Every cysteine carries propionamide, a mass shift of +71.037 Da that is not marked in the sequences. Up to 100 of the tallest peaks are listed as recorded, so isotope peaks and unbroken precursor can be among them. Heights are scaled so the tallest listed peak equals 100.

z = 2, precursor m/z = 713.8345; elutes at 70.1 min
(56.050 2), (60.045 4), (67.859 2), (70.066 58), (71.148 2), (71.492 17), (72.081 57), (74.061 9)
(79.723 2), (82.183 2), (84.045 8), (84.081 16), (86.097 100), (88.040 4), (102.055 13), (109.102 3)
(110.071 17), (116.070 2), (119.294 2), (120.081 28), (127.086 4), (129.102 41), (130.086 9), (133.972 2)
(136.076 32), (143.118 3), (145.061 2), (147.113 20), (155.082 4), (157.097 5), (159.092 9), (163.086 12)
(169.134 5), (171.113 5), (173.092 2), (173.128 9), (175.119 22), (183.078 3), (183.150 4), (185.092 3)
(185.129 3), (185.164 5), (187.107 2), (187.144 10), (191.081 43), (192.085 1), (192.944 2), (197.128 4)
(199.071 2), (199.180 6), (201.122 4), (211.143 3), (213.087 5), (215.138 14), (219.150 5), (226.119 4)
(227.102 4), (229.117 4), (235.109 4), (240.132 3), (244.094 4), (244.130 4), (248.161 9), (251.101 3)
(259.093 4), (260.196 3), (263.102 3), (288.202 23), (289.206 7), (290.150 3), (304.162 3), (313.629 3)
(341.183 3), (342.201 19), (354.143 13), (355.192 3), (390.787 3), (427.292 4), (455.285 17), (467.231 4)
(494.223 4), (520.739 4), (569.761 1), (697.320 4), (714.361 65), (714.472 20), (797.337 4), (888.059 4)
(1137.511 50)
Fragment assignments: y1 +R = 175.119, y7 = 797.337, y9^2 +DK = 520.739, b1 +[+43.0058]-F = 191.081, b2 +V = 290.150, b10 = 1137.511, a1 = 163.086, int PDK = 341.183, imm. S = 60.045, imm. P = 70.066, imm. V = 72.081, imm. E-H2O = 84.045, imm. K-NH3 = 84.081, imm. D = 88.040, imm. E = 102.055, imm. F = 120.081, b1 isotope = 192.085
Best hit: [+43.0058]-FVPDKEFSGSDR (confidence 90%)
Mods: carbamylation on the N-terminus
Monoisotopic mass: 1425.6525 Da
Bond coverage: 6 of 11
Source protein: SNW domain-containing protein 1 (SNW1, Q13573)
Taxon: Homo sapiens
Precursor neutral mass: 1425.654 Da
Order taken from the database: D4-K5, E6-S10

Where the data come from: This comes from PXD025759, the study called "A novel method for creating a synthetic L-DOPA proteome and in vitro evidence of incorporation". The sample was sourced from Homo sapiens. Recorded for this sample: strain: SH-SY5Y; material: cell lysate tryptic digest (pooled, untreated cells); treatment: tyrosinase conversion; dose: tyrosinase:peptide 1:1. Digestion of the proteins employed trypsin. Acquired on Q Exactive.